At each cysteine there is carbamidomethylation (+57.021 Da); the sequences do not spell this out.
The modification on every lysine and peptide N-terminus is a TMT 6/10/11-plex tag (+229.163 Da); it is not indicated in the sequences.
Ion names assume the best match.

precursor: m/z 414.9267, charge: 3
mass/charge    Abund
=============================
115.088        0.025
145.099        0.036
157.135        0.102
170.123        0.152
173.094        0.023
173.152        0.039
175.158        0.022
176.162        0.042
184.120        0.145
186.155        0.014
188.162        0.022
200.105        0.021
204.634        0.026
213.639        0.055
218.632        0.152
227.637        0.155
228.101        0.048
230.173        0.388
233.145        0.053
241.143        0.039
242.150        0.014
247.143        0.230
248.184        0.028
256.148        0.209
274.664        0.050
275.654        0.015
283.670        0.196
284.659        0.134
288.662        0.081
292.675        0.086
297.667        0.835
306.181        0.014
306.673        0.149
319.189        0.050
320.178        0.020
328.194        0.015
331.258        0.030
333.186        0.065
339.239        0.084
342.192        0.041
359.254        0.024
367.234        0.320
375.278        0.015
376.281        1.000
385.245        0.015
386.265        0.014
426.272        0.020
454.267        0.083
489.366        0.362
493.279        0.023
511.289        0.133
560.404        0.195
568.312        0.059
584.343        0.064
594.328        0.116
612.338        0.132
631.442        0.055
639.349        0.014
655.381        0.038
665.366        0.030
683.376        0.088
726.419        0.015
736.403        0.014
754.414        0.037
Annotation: 145.099 = internal TA-CO, 173.094 = internal TA, 184.120 = b1²⁺, 218.632 = b2-H2O²⁺, 227.637 = b2²⁺, 230.173 = tag ion, 247.143 = b3-H2O²⁺, 256.148 = b3²⁺, 297.667 = b4-H2O²⁺, 306.673 = b4²⁺, 333.186 = b5-H2O²⁺, 339.239 = a1, 342.192 = b5²⁺, 359.254 = y1-NH3, 367.234 = b1, 376.281 = y1, 426.272 = a2, 454.267 = b2, 489.366 = y2, 493.279 = b3-H2O, 511.289 = b3, 560.404 = y3, 584.343 = a4, 594.328 = b4-H2O, 612.338 = b4, 631.442 = y4, 655.381 = a5, 665.366 = b5-H2O, 683.376 = b5, 726.419 = a6, 736.403 = b6-H2O, 754.414 = b6
Peptide call: HSGTAAIK (confidence 99%)
Modified residues: only the fixed ones
Molecular formula: C49[13C]8H97N13[15N]2O15
Bond coverage: 7 of 7
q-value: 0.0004
Residues the ladder does not order: none

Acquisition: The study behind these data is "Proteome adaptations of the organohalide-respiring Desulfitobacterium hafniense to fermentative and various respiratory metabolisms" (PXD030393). The sample comes from Desulfitobacterium hafniense DCB-2. Proteins were cut into peptides with trypsin. Fragmentation was carried out by HCD, with Orbitrap Fusion Lumos as the instrument.